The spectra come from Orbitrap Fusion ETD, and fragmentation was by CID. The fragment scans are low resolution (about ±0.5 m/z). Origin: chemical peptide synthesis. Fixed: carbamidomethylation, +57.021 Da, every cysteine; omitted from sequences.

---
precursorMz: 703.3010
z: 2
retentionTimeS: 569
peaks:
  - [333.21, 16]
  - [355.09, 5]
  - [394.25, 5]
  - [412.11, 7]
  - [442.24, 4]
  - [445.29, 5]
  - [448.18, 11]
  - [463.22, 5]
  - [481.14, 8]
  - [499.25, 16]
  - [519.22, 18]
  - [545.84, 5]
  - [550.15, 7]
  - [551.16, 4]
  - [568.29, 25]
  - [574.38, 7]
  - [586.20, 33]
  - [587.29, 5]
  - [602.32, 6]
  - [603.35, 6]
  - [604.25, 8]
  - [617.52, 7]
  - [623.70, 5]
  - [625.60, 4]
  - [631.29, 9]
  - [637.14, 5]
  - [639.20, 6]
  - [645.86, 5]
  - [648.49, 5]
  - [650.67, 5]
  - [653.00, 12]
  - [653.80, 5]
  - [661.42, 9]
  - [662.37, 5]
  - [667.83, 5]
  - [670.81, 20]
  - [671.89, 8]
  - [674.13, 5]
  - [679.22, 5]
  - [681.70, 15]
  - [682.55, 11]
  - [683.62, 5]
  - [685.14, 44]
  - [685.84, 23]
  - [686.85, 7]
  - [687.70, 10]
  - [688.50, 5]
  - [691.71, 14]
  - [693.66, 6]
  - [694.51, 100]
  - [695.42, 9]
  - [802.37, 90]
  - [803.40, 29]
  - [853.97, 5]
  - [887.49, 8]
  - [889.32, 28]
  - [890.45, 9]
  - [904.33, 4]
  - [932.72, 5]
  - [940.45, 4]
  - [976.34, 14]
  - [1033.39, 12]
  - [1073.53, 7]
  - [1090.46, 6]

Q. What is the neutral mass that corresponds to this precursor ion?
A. 1404.587 Da; that is (m/z − 1.00728) times 2.

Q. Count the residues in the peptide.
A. Peptide length = 17 residues.

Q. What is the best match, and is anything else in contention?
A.
* GSGGGGGSSPGEADTGR, 99%

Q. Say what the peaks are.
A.
- y3+, 333.21
- y4+, 448.18
- y5+, 519.22
- y8+, 802.37
- y9+, 889.32
- y9++, 445.29
- y10+, 976.34
- y11+, 1033.39
- y12+, 1090.46
- y12++, 545.84
- b9+, 604.25
- b6-H2O+, 355.09
- b7-H2O+, 412.11
- b8-H2O+, 499.25
- b9-H2O+, 586.20
- y15++ or y6-NH3+, 631.29
- precursor-H2O++, 694.51
- b9-H2O+ M+1, 587.29
- y8+ M+1, 803.40
- y9+ M+1, 890.45

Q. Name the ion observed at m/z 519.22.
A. Ion: y5+. m/z: 519.22. Corresponds to the last 5 residues (ADTGR), charge 1+.

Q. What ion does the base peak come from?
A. m/z 694.51 is identified as precursor-H2O++, representing the whole peptide after loss of water.

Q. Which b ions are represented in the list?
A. b9.